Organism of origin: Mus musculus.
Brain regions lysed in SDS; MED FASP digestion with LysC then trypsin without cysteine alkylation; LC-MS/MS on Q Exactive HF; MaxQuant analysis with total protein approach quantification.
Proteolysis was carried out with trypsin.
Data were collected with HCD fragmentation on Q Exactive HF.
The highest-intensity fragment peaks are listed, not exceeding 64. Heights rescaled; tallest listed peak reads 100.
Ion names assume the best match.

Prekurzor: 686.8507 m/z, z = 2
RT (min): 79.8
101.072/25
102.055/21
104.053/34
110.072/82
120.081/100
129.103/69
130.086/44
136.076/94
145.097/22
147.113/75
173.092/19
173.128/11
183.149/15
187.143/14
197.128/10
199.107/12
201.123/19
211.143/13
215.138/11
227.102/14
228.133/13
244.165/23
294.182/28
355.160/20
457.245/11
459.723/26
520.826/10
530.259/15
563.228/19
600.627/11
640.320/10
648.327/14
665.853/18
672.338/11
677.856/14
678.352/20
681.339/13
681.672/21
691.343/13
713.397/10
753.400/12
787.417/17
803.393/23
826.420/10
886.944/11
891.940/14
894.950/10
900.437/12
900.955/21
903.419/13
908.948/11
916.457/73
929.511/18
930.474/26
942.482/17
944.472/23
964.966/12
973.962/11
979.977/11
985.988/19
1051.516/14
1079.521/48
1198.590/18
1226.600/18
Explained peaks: y(1) (147.113), y(2) (294.182), y(3) (457.245), b(2) (201.123), b(7) (787.417), b(8) (916.457), b(9) (1079.521), b(10) (1226.600), y(1)-H2O (129.103), y(1)-NH3 (130.086), a(2) (173.128), a(10) (1198.590), imm E (102.055), imm F (120.081), imm Y (136.076)
Suggested sequence: VTCRDLVEYFK (99%)
Modified residues: none
Elemental formula: C62H97N15O18S
Precursor error: +0.9 ppm
Matched intensity: 43%
Cleavages seen: 5 of 10
Protein: Atlastin-2 (Atl2, Q6PA06)
Residues: 347-357
Organism: Mus musculus
Observed mass: 1371.687 Da